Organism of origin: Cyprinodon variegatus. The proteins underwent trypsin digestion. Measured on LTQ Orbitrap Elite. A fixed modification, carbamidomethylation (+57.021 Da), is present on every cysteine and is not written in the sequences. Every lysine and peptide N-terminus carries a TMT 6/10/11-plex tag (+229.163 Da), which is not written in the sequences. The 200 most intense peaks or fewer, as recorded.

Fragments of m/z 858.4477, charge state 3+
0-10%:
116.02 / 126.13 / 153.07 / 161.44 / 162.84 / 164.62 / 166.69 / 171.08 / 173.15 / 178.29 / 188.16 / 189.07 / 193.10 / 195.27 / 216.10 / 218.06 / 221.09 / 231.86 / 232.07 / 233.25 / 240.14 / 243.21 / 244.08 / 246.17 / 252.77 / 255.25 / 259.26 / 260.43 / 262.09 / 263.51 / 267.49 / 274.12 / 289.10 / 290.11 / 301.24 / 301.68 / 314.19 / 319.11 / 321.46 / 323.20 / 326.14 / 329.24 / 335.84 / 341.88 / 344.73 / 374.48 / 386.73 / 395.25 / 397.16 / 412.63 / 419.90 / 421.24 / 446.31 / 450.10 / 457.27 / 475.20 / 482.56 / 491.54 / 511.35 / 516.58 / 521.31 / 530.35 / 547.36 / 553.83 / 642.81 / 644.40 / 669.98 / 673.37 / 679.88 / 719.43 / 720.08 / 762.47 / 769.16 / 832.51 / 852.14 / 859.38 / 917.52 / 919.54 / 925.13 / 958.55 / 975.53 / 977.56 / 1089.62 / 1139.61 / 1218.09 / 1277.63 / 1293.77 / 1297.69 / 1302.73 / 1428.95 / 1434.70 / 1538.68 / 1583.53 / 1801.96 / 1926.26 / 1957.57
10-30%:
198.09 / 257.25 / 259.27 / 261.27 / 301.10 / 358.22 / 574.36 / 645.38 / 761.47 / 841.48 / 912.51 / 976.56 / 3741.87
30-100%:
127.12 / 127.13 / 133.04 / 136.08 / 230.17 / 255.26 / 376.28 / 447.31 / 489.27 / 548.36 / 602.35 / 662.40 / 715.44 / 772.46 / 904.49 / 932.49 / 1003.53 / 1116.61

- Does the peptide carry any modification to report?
  No, none.

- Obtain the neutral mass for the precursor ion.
  Taking the proton mass 1.00728 off the m/z and then multiplying by 3 gives 2572.321 Da.

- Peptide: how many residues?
  A total of 20 residues.

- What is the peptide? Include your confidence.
    VCLIGCAICTGYGSAVNTAK [0.99]

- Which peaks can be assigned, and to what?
  b7 at 1003.53; b3 at 602.35; b6 at 932.49; b4 at 715.44; tag reporter at 127.12; y4 at 662.40; tag ion at 230.17; b5 at 772.46; tag reporter at 127.13; Imm-Y at 136.08; b8 at 1116.61; y2 at 447.31; b2 at 489.27; y3 at 548.36; Imm-C(cam) at 133.04; y1 at 376.28; a6 at 904.49; y5 at 761.47; y8 at 976.56; a3 at 574.36; int. CTG-H2O at 301.10; int. NT-H2O at 198.09; y4-NH3 at 645.38; b1 at 329.24; y7 at 919.54; int. CTG at 319.11; y4-H2O at 644.40; int. GY at 221.09; int. GY-CO at 193.10; b11 at 1434.70; int. GCA at 289.10; y6 at 832.51; y11 at 1297.69; int. NT at 216.10; int. CT at 262.09; y3-H2O at 530.35; y8-H2O at 958.55; a1 at 301.24; a7 at 975.53; y8 isotope at 977.56; tag reporter at 126.13; int. CL at 274.12; int. CA at 232.07; int. GC at 218.06; int. CT-H2O at 244.08; y5 isotope at 762.47

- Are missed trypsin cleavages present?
  Missed sites: 0.